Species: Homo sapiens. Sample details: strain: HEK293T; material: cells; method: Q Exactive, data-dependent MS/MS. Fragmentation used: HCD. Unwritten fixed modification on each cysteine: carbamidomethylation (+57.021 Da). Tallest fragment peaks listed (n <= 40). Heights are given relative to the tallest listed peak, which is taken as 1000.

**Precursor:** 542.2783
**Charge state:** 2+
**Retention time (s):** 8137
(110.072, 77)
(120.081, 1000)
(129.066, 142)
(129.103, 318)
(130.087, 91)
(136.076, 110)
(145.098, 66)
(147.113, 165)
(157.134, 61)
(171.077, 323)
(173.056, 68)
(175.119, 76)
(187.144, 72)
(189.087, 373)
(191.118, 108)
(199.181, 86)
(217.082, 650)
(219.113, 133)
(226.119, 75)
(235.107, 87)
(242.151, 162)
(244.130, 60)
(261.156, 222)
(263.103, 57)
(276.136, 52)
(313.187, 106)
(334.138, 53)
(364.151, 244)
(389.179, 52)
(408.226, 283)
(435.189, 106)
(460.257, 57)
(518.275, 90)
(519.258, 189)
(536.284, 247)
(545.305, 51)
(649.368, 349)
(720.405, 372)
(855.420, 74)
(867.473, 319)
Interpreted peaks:
- 147.113: y1
- 261.156: y2
- 408.226: y3
- 536.284: y4
- 649.368: y5
- 720.405: y6
- 867.473: y7
- 217.082: b2
- 364.151: b3
- 435.189: b4
- 129.103: y1-18
- 130.087: y1-17
- 244.130: y2-17
- 518.275: y4-18
- 519.258: y4-17
- 189.087: a2
- 191.118: int. FA-28
- 219.113: int. FA
- 235.107: int. DF-28
- 242.151: int. IQ
- 263.103: int. DF
- 276.136: int. QF
- 313.187: int. AIQ
- 334.138: int. DFA
- 460.257: int. FAIQ
- 120.081: immonium F
Best candidate: TDFAIQFNK
Certainty: 99%
Competing matches: -
PTMs: none | Chemical formula: C50H74N12O15 | Calculated mass: 1082.5397 Da | Precursor mass error: +2.2 ppm | Share of listed intensity explained: 82% | Protein: AP-2 complex subunit beta (AP2B1, P63010) | Protein positions: 751-759 | Organism: Homo sapiens